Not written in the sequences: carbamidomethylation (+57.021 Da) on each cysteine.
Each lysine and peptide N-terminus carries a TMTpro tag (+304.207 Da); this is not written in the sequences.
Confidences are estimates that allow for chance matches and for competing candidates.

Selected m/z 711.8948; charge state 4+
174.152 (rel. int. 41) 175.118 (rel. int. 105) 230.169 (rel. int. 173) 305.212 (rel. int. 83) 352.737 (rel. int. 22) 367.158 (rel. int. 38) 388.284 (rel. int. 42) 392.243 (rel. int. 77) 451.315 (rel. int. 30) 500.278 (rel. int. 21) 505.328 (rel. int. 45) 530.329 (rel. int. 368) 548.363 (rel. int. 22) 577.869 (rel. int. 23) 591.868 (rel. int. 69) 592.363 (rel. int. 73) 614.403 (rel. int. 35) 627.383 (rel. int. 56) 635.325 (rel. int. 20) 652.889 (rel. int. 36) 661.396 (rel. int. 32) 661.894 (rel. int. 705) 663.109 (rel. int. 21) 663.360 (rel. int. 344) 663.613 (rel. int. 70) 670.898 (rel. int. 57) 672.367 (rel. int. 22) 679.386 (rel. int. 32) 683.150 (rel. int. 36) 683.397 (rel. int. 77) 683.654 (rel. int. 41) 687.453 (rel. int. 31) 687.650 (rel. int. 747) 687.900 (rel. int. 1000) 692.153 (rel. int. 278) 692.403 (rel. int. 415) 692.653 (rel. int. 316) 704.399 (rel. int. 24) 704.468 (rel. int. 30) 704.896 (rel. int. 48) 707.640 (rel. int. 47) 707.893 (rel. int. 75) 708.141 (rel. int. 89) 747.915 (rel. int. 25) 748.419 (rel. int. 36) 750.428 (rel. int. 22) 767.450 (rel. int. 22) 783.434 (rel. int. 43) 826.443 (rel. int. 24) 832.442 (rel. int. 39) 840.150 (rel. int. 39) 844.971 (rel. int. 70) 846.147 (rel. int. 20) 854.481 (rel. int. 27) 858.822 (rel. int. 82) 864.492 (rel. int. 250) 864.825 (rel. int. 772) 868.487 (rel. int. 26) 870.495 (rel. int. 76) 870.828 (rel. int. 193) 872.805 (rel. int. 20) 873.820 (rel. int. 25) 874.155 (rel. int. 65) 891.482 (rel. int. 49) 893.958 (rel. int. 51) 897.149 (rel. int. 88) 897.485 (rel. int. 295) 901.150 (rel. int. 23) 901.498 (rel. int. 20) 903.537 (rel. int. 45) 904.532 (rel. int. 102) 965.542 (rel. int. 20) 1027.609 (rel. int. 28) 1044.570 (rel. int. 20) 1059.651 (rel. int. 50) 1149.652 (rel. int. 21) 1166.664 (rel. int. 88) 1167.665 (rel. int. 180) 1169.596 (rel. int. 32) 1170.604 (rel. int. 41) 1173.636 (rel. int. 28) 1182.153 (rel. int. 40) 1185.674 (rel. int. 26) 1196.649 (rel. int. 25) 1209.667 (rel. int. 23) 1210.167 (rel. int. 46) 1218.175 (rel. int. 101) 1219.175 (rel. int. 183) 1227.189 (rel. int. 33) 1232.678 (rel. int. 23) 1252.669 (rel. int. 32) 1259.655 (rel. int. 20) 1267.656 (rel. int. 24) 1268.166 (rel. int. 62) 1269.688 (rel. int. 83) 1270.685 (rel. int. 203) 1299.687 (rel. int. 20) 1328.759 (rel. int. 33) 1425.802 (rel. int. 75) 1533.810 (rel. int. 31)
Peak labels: 451.32: y1 +K, 687.45: y3 +HV, 767.45: y11^2, 1227.19: y19^2, 392.24: b1 +S, 1218.18: y19-H2O^2, 707.64: prec-NH3^4, 707.89: prec-NH3^4+i, 708.14: prec-NH3^4+2i
Peptide call: SDVVVLCFSIANPNSLHHVK
Certainty: very weak, 30%
Other candidates: SLANNSINLPYKDLTSEVTR as its M+1 isotope, very weak, 10%

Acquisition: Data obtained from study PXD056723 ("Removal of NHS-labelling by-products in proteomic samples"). Species listed for the study: Homo sapiens and Bos taurus. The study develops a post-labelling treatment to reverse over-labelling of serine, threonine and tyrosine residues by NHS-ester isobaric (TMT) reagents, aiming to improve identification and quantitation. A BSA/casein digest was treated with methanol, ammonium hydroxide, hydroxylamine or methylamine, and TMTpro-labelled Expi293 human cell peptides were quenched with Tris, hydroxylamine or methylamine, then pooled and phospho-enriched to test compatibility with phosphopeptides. Conditions of this sample: strain: Expi293; material: cell line tryptic peptides; treatment: pooled quench conditions; extract: phosphopeptide enriched (Zr IMAC); pooled channels: Tris, hydroxylamine, methylamine quench. The proteins were cleaved with trypsin. Setup: Orbitrap Ascend, HCD.